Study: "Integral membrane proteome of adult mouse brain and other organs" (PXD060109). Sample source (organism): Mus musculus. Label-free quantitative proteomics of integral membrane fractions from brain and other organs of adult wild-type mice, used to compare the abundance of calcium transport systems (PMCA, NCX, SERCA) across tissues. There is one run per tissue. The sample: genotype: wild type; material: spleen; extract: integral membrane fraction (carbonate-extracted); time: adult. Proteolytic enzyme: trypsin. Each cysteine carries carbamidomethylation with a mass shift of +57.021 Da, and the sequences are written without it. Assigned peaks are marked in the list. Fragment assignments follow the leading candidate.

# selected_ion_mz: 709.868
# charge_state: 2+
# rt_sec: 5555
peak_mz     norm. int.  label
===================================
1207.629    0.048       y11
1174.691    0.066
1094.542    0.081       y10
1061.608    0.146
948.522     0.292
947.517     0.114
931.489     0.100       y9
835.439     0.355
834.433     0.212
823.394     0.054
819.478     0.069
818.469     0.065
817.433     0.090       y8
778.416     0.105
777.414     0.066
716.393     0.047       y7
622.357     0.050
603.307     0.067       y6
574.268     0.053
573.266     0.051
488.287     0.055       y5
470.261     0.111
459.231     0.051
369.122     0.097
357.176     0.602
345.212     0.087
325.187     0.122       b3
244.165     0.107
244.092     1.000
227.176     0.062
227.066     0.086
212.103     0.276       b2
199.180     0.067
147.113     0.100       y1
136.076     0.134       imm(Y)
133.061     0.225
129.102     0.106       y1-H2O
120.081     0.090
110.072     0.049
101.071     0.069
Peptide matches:
1. PNLYNTLDLNGGK	99%
Modifications: none
Chemical formula: C62H99N17O21
Share of listed intensity explained: 22%
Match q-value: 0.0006
Protein's organism: Mus musculus
Specificity: one end was not made by the enzyme